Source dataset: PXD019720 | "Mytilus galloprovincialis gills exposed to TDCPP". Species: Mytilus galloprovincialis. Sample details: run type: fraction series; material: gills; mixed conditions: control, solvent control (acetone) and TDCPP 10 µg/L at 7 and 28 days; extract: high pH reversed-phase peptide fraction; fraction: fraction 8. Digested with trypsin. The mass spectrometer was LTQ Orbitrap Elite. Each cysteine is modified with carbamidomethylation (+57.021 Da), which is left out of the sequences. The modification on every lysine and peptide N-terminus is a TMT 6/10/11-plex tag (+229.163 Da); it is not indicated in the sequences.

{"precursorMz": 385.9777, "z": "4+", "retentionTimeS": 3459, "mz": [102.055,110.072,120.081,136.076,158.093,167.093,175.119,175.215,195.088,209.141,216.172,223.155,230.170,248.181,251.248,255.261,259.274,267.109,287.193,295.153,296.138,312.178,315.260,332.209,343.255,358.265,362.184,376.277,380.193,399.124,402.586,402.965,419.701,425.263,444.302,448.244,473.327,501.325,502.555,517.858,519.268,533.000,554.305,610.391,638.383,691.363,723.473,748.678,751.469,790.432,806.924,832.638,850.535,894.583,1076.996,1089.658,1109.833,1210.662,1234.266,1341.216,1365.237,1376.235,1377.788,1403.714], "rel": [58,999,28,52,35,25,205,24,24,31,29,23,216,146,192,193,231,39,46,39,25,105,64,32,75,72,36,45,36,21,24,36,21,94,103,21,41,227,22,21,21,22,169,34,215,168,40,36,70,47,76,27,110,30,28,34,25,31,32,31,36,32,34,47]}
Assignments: 110.07: immonium H, 501.33: b3, 230.17: tag ion, 638.38: b4, 175.12: y1, 554.31: y4, 691.36: y5, 850.54: b6, 312.18: y2, 444.30: b2, 425.26: y3, 343.26: b1, 751.47: b5, 315.26: a1, 102.06: immonium E, 790.43: y6, 473.33: a3, 723.47: a5, 267.11: int HE, 295.15: y2-NH3, 380.19: int HEL, 362.18: int HEL-H2O, 158.09: y1-NH3, 610.39: a4, 296.14: int TGH, 167.09: int GH-CO, 195.09: int GH
First choice: ITGHLVHELHR, probability 99%
Error: -1.3 ppm
Backbone bonds with an ion: 10 of 10
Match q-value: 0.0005
From protein: Acetyl-CoA acyltransferase 2 (MGAL_10B026867, A0A8B6EIG3)
Residues: 364-374
Neutral mass: 1539.882 Da